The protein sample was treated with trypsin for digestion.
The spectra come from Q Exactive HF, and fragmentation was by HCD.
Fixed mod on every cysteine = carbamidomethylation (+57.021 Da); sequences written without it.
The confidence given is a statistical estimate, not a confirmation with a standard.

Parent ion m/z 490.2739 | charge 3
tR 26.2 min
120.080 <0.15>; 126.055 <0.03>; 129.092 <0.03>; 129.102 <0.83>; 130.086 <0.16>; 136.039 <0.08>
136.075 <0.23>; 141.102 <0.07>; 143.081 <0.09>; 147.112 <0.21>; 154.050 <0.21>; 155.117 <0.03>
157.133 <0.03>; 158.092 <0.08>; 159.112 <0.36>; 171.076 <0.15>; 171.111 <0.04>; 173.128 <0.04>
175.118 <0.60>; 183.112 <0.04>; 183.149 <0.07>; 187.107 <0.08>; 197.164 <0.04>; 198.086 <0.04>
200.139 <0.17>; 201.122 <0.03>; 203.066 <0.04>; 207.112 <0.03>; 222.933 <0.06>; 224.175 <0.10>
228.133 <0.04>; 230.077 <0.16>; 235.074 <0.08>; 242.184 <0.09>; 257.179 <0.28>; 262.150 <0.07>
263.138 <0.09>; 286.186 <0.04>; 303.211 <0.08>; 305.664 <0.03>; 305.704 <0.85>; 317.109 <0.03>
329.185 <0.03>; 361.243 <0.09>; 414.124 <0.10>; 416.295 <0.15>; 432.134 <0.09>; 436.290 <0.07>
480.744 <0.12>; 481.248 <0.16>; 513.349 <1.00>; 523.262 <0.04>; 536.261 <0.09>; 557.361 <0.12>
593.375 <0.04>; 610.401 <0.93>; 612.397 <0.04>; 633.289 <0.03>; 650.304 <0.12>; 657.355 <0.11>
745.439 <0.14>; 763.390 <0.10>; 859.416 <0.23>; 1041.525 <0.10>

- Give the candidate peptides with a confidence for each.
  KLSVGGDSDPPLKR
Reliability: almost certain

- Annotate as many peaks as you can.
  158.09: y1-NH3+ | 159.11: int(SV-CO) | 173.13: int(LS-CO) | 175.12: y1+ | 183.11: int(LS-H2O) | 187.11: int(SV) | 200.14: y3-NH3++ | 201.12: int(LS) | 203.07: int(DS) | 224.18: b2-H2O+ | 230.08: int(GGD) | 242.18: b2+ | 257.18: y4++ | 286.19: y2-NH3+ | 303.21: y2+ | 305.70: y5++ | 317.11: int(GGDS) | 329.19: b7++ | 416.30: y3+ | 436.29: int(PPLK) | 513.35: y4+ | 593.38: y5-NH3+ | 610.40: y5+ | 657.36: b7+ | 859.42: b9+ | 1041.53: y10+